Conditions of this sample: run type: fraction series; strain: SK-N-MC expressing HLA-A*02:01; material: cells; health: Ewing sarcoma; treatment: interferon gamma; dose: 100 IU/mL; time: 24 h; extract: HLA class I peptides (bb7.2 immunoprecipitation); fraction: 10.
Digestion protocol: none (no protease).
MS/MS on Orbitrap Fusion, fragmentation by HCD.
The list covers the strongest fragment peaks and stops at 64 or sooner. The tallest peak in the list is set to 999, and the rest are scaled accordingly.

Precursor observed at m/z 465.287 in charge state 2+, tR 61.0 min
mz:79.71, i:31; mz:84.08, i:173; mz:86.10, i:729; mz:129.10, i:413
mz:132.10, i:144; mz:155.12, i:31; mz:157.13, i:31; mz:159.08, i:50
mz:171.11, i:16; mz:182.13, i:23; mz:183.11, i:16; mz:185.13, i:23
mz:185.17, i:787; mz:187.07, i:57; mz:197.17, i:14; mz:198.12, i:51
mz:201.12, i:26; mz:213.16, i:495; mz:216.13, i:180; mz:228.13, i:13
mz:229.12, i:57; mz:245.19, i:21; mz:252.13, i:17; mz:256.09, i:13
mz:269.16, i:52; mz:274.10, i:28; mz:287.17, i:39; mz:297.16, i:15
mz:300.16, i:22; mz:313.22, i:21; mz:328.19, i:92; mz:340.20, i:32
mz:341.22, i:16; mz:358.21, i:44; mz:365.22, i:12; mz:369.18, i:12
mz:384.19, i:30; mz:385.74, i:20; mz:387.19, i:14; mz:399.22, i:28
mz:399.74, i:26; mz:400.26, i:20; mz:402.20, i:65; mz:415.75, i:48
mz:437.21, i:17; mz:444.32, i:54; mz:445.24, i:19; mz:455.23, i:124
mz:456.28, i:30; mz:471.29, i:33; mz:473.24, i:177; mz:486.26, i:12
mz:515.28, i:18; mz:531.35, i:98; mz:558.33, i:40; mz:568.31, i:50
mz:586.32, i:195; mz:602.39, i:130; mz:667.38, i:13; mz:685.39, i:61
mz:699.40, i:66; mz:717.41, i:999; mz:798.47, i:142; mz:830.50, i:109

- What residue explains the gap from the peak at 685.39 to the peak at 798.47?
  Subtraction gives 113.08, which matches the residue mass of leucine or isoleucine (L/I) (113.08).

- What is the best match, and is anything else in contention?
  VLDASKALL
Estimated probability: 99%
Other possibilities: none close

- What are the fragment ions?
  84.08 K-NH3 immonium
86.10 L/I immonium
132.10 y1
157.13 internal AL-CO
159.08 internal AS
185.13 internal AL
185.17 a2
187.07 internal DA
198.12 internal SK-H2O
201.12 internal LD-CO
213.16 b2
216.13 internal SK
229.12 internal LD
245.19 y2
256.09 internal DAS-H2O
269.16 internal ASK-H2O
274.10 internal DAS
287.17 internal ASK
300.16 internal LDA
313.22 internal KAL
328.19 b3
358.21 internal ASKA
387.19 internal LDAS
399.22 b4
399.74 b8++
400.26 internal SKAL
402.20 internal DASK
415.75 y8++
444.32 y4
456.28 parent-H2O++
486.26 b5
531.35 y5
602.39 y6
667.38 b7-H2O
685.39 b7
699.40 y7-H2O
717.41 y7
798.47 b8
830.50 y8